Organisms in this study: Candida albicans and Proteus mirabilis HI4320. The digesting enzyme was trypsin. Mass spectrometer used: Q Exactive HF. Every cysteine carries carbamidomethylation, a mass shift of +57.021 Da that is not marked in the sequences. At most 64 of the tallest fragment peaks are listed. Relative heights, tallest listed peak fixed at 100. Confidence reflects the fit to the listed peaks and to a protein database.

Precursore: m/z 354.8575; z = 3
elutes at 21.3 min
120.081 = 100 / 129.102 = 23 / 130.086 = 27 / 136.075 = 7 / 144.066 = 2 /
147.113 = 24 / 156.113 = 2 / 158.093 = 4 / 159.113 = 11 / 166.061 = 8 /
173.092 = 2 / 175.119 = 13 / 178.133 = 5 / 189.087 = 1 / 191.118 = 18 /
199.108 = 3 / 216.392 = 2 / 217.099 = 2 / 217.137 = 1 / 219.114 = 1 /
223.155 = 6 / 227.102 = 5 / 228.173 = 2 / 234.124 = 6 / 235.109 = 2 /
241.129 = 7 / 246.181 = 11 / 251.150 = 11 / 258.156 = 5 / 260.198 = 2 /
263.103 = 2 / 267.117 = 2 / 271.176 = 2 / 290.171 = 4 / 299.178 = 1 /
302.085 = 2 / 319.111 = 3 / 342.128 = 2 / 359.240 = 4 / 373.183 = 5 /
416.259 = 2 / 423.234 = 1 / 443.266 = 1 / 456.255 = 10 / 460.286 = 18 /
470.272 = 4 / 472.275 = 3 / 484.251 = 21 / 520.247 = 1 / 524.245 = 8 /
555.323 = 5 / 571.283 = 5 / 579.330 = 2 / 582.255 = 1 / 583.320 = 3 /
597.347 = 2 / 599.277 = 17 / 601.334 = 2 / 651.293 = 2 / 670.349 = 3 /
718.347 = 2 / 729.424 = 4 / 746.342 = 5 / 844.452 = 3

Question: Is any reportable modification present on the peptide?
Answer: Modifications to report: none.

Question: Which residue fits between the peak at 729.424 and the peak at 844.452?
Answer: The separation is 115.028, consistent with aspartate (D) at residue mass 115.027.

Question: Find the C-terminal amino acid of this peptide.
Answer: Residue: lysine (K).

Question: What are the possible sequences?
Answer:
1. AFDTRPEVK (confidence 98%)

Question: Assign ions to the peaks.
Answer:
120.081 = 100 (Imm-F) / 129.102 = 23 (y1-H2O) / 130.086 = 27 (y1-NH3) / 136.075 = 7 (n/a) / 144.066 = 2 (n/a) /
147.113 = 24 (y1) / 156.113 = 2 (n/a) / 158.093 = 4 (n/a) / 159.113 = 11 (n/a) / 166.061 = 8 (n/a) /
173.092 = 2 (n/a) / 175.119 = 13 (n/a) / 178.133 = 5 (n/a) / 189.087 = 1 (n/a) / 191.118 = 18 (a2) /
199.108 = 3 (PE-CO internal) / 216.392 = 2 (n/a) / 217.099 = 2 (n/a) / 217.137 = 1 (n/a) / 219.114 = 1 (b2) /
223.155 = 6 (n/a) / 227.102 = 5 (PE internal) / 228.173 = 2 (y2-H2O) / 234.124 = 6 (n/a) / 235.109 = 2 (FD-CO internal) /
241.129 = 7 (n/a) / 246.181 = 11 (y2) / 251.150 = 11 (n/a) / 258.156 = 5 (TR internal) / 260.198 = 2 (n/a) /
263.103 = 2 (FD internal) / 267.117 = 2 (n/a) / 271.176 = 2 (n/a) / 290.171 = 4 (n/a) / 299.178 = 1 (n/a) /
302.085 = 2 (n/a) / 319.111 = 3 (n/a) / 342.128 = 2 (n/a) / 359.240 = 4 (n/a) / 373.183 = 5 (DTR internal) /
416.259 = 2 (n/a) / 423.234 = 1 (n/a) / 443.266 = 1 (n/a) / 456.255 = 10 (n/a) / 460.286 = 18 (n/a) /
470.272 = 4 (n/a) / 472.275 = 3 (y4) / 484.251 = 21 (TRPE internal) / 520.247 = 1 (FDTR internal) / 524.245 = 8 (n/a) /
555.323 = 5 (n/a) / 571.283 = 5 (n/a) / 579.330 = 2 (n/a) / 582.255 = 1 (n/a) / 583.320 = 3 (n/a) /
597.347 = 2 (n/a) / 599.277 = 17 (n/a) / 601.334 = 2 (n/a) / 651.293 = 2 (n/a) / 670.349 = 3 (n/a) /
718.347 = 2 (n/a) / 729.424 = 4 (y6) / 746.342 = 5 (n/a) / 844.452 = 3 (y7)

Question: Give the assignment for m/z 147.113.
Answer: At m/z 147.113 the ion is y1, which denotes the last residue (K), charge 1+.

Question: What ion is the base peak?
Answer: You are looking at Imm-F at m/z 120.081, which corresponds to the immonium ion of phenylalanine.

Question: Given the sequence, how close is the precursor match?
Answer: Theory gives m/z 354.8575; the error is then +0.1 ppm.

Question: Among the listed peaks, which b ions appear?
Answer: b2.